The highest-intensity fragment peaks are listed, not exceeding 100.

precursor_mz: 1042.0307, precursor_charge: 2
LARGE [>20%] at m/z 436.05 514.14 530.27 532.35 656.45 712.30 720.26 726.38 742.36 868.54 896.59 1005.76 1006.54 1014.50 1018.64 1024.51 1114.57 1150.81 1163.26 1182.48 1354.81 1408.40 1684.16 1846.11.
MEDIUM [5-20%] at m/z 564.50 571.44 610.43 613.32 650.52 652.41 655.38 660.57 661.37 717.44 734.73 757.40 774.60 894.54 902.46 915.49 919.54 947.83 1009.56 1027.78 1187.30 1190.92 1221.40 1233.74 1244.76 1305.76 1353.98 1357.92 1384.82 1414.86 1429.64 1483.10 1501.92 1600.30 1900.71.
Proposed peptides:
  TK[Label:13C(6)15N(2)]YSLEYYMGLAEELVR[Label:13C(6)15N(4)] | 0.99
Elemental formula: C82[13C]12H145N15[15N]6O29S
Theoretical neutral mass: 2082.0462 Da
Precursor error: +0.3 ppm
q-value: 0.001
Neutral mass: 2082.047 Da
Order not shown by the fragments: T1-K2, Y3-L5, E13-R17
Labelled peaks:
896.59: y8
726.38: y6
1846.11: y15
742.36: y12²⁺
712.30: b6-H2O
1009.56: y9-H2O
1357.92: b11
1244.76: b10
1027.78: y9
655.38: y5
1353.98: y11

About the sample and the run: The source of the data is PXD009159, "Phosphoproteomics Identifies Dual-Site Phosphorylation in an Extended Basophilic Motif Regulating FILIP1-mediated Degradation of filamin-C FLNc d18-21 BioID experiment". Origin (species): Mus musculus. The study asks which proteins lie close to the filamin-C (FLNc) Ig-like domains 18-21, including its unique insert, in contracting mouse myotubes, using quantitative BioID. SILAC-labelled C2 myotubes expressing BirA* alone, BirA*-FLNc d18-21 with biotin, or BirA*-FLNc d18-21 without biotin were mixed 1:1:1 before streptavidin pull-down. Conditions of this sample: strain: C2; material: myotubes; treatment: electrical pulse stimulation 4 h; time: differentiation day 4; extract: streptavidin pull-down of biotinylated proteins; mixed conditions: BirA* control, BirA*-FLNc d18-21 with biotin, BirA*-FLNc d18-21 without biotin. The proteins had been digested by trypsin. The instrument was LTQ Orbitrap Elite. Low-resolution MS/MS; allow 0.5 m/z on fragment masses.